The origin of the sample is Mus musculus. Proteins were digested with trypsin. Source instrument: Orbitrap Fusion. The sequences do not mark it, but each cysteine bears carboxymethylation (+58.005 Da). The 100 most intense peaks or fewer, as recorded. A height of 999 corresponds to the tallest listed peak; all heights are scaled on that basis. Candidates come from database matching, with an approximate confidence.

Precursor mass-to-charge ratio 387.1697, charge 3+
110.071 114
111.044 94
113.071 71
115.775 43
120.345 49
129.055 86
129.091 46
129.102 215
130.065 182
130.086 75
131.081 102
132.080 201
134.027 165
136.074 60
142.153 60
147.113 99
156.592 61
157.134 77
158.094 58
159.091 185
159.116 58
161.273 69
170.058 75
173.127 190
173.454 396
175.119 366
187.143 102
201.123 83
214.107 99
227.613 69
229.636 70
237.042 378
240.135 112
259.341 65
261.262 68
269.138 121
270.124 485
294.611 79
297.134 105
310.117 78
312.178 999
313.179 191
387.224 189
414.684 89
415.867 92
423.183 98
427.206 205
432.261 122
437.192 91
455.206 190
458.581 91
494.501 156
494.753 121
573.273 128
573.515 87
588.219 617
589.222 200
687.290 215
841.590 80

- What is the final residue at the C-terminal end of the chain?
  R (arginine).

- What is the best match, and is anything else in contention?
  QWGTVCDHR 99%

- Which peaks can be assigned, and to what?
    110.071 imm. H
  156.592 y_2(2+)
  158.094 y_1-NH3
  159.091 imm. W
  175.119 y_1
  214.107 y_3(2+)
  294.611 y_4(2+)
  297.134 b_2-H2O
  312.178 y_2
  313.179 y_2 isotope
  423.183 y_7(2+)
  427.206 y_3
  455.206 b_4-H2O
  588.219 y_4
  589.222 y_4 isotope
  687.290 y_5

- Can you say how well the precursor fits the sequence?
  m/z calculated: 387.1698. Resulting error: -0.3 ppm.

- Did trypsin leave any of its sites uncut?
  No site was missed.